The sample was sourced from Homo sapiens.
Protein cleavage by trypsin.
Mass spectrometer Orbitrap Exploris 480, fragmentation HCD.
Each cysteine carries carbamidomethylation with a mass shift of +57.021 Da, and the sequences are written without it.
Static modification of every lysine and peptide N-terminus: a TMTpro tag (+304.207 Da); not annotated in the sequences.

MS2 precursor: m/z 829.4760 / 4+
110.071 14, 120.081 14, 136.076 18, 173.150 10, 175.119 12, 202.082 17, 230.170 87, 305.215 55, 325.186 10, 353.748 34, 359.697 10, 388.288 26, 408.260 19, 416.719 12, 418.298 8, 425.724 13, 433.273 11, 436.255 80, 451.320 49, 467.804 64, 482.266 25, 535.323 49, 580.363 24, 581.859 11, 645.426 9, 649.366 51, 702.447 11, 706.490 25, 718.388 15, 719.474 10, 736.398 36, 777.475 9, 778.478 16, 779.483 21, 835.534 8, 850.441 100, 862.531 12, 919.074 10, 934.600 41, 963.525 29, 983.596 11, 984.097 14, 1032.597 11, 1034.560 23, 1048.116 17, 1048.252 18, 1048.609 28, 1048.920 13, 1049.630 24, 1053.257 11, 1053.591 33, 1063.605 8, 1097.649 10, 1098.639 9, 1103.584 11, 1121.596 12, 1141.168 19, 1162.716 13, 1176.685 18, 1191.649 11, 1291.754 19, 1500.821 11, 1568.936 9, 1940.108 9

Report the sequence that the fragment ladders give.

At charge 4+, a precursor m/z of 829.4760 gives a neutral mass of 3313.875 Da.

y ions: C-terminus first, starting mass water plus a proton (19.018):
y1 451.320: +432.302 = K(+304.21)
y3 706.490: +255.170 = maybe R + V; order not shown
y4 835.534: +129.044 = E
y5 934.600: +99.066 = V
y6 1049.630: +115.030 = D
y7 1162.716: +113.086 = L/I
y8 1291.754: +129.038 = E
From the final y ion to the full peptide (MH+): 2023.13 = a gap (residues unknown)

b ions in order from the N-terminus, measured from a proton (1.007):
b1 436.255: +435.248 = M with the terminal +304.21
b2 535.323: +99.068 = V
b3 649.366: +114.043 = N
b4 736.398: +87.032 = S
b5 850.441: +114.043 = N
b6 963.525: +113.084 = L/I
b7 1034.560: +71.035 = A
b8 1121.596: +87.036 = S

Across the two ladders, b 1121.596 to the complement of y 1291.754: 902.54 = a gap (residues unknown)

Sequence with mass gaps: MVNSNLAS[902.54]ELDVE[255.170]K. L = Leu or Ile.

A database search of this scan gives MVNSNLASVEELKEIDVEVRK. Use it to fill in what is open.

VEELK(+304.21) accounts for the 902.54 gap (calc. 902.540).
VR accounts for the 255.170 gap (calc. 255.170).
The peptide's calculated mass is 3313.874 Da.

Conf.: 0.99
Fragment assignments:
internal-NS	202.082
whole tag	305.215
y(3)^2	353.748
a(1)	408.260
b(1)	436.255
y(1)	451.320
y(5)^2	467.804
b(2)	535.323
y(7)^2	581.859
b(3)	649.366
y(3)	706.490
b(4)-H2O	718.388
b(4)	736.398
y(4)	835.534
b(5)	850.441
y(9)^2	862.531
y(10)^2	919.074
y(5)	934.600
b(6)	963.525
y(11)^2	983.596
y(11)^2 isotope	984.097
y(6)-NH3	1032.597
b(7)	1034.560
y(12)^2	1048.116
y(12)^2 isotope	1048.609
y(6)	1049.630
y(13)^2	1097.649
b(8)-H2O	1103.584
b(8)	1121.596
y(14)^2	1141.168
y(7)	1162.716
y(15)^2	1176.685
y(8)	1291.754